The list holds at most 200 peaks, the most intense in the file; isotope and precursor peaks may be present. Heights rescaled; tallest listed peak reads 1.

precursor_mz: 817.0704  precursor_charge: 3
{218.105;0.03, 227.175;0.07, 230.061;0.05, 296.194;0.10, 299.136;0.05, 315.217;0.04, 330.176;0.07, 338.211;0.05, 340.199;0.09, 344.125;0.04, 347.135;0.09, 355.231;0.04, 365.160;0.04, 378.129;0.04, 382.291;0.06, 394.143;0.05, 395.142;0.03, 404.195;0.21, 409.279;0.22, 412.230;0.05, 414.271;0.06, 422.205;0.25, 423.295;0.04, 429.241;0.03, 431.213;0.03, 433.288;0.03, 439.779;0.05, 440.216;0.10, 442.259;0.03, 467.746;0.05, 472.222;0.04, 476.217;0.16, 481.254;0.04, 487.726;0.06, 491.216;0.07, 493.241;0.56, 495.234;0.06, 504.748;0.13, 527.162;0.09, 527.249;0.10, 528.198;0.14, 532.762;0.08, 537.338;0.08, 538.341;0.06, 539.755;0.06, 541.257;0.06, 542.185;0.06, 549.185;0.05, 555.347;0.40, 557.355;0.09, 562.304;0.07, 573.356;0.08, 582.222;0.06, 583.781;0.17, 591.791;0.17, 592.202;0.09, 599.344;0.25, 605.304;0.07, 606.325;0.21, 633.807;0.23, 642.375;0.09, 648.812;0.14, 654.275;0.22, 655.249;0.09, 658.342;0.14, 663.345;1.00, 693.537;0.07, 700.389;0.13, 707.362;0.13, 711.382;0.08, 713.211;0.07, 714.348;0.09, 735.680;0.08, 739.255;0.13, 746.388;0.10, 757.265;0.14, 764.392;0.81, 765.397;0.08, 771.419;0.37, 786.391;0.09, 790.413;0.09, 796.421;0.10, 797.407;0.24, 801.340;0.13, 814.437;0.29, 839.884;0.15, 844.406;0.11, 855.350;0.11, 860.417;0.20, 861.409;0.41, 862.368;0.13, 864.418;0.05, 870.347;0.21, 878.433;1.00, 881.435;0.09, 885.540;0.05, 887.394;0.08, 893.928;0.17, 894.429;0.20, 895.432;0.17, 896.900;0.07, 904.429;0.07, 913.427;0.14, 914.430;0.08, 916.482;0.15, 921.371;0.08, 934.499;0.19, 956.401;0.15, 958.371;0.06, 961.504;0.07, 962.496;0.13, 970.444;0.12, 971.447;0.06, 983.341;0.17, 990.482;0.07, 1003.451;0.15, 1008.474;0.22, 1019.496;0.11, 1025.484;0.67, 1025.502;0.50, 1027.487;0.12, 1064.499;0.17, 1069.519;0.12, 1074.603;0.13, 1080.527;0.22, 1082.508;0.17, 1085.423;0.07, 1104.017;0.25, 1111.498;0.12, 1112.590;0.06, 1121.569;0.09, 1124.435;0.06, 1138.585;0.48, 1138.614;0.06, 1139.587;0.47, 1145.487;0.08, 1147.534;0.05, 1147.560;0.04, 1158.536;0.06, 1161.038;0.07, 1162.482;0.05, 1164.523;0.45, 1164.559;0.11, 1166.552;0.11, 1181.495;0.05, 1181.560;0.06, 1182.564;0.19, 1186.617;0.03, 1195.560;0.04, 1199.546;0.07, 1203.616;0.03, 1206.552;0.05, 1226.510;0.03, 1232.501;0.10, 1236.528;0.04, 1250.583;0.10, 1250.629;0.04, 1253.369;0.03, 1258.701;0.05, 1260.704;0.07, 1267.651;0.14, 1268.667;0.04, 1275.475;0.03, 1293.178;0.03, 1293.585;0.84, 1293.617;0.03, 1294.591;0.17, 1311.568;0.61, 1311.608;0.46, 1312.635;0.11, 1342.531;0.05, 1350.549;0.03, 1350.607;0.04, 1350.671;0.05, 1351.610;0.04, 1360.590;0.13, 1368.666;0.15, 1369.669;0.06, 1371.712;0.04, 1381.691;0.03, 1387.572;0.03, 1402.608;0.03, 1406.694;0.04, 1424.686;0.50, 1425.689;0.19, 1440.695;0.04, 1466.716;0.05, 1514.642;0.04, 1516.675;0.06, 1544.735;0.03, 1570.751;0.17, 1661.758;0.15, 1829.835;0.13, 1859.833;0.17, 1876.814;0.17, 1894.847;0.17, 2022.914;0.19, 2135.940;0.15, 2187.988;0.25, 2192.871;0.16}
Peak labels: 422.205 y3 | 493.241 y4 | 606.325 y5 | 663.345 y6 | 764.392 y7 | 878.433 y8 | 1025.502 y9 | 1138.585 y10 | 1368.666 y12 | 839.884 y14++ | 1894.847 y16 | 2022.914 y17 | 227.175 b2 | 555.347 b5 | 642.375 b6 | 771.419 b7 | 1182.564 b10 | 1311.608 b11 | 1424.686 b12 | 404.195 y3-H2O | 429.241 y4-CH4SO | 476.217 y4-NH3 | 599.344 y6-CH4SO | 746.388 y7-H2O | 814.437 y8-CH4SO | 860.417 y8-H2O | 861.409 y8-NH3 | 431.213 y8-NH3++ | 961.504 y9-CH4SO | 1008.474 y9-NH3 | 1121.569 y10-NH3 | 1350.671 y12-H2O | 1661.758 y14-NH3 | 1003.451 y17-NH3++ | 296.194 b3-H2O | 409.279 b4-H2O | 537.338 b5-H2O | 916.482 b8-H2O | 1064.499 b9-NH3 | 1164.559 b10-H2O | 1293.585 b11-H2O | 347.135 internal AQM(+15.99) | 378.129 internal M(+15.99)TE | 491.216 internal M(+15.99)TEL | 765.397 y7 iso1 | 1139.587 y10 iso1 | 1294.591 b11-H2O iso1 | 1369.669 y12 iso1 | 1425.689 b12 iso1
ID: LISLQSEYM(+15.99)TELFNTGIAQM(+15.99)K - 99%
PTMs: oxidation on M9 and oxidation on M20
Molecular formula: C107H173N25O36S2
Calculated mass: 2448.1916 Da
Mass error: -0.9 ppm
Intensity explained: 46%

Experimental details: Peptides were generated by digestion with trypsin. Acquisition was done on timsTOF Pro.